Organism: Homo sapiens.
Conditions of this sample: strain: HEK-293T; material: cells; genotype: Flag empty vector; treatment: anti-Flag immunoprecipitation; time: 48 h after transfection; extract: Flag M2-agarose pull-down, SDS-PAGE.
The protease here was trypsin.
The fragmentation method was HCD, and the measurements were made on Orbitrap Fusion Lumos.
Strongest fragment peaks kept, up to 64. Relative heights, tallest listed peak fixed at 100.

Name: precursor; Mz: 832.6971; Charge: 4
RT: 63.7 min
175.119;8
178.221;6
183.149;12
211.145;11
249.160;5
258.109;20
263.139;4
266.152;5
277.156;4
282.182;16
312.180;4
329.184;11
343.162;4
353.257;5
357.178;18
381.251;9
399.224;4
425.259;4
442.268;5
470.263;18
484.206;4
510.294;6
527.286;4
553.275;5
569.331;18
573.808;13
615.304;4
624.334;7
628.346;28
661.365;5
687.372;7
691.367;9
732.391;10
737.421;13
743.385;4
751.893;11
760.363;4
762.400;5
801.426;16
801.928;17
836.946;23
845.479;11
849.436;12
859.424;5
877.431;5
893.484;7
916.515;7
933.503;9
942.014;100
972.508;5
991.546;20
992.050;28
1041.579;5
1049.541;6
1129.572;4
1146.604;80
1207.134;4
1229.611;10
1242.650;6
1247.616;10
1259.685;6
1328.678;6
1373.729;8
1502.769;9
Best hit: AADVLVYLADDTVVPLAVENLPSLSAHELHR (0.99)
Modifications: none
Formula: C149H239N39O47
Theoretical neutral mass: 3326.7511 Da
Precursor error: +2.5 ppm
Intensity explained: 90%
Cleavages seen: 24 of 30
From protein: FERM domain-containing protein 8 (FRMD8, Q9BZ67)
Observed mass: 3326.759 Da
Assignments: y1 (175.119), y2 (312.180), y3 (425.259), y5 (691.367), y6 (762.400), y7 (849.436), y9 (1049.541), y10 (1146.604), y10^2+ (573.808), y11 (1259.685), y12 (1373.729), y12^2+ (687.372), y13 (1502.769), y13^2+ (751.893), y14^2+ (801.426), y15^2+ (836.946), y16^2+ (893.484), y17^2+ (942.014), y17^3+ (628.346), y18^2+ (991.546), y18^3+ (661.365), b3 (258.109), b4 (357.178), b5 (470.263), b6 (569.331), b7 (732.391), b8 (845.479), b9 (916.515), b12 (1247.616), y10-NH3 (1129.572), y11-NH3 (1242.650), y13-NH3^2+ (743.385), y17-NH3^2+ (933.503), b12-H2O (1229.611), b13-H2O (1328.678), a4 (329.184), a5 (442.268), PL-CO internal (183.149), PL internal (211.145), YL-CO internal (249.160), VY internal (263.139), YL internal (277.156), PLA internal (282.182), VEN internal (343.162), VPLA internal (381.251), ADVL internal (399.224), PLAVE internal (510.294), PLAVEN internal (624.334), y14^2+ M+1 (801.928), y18^2+ M+1 (992.050)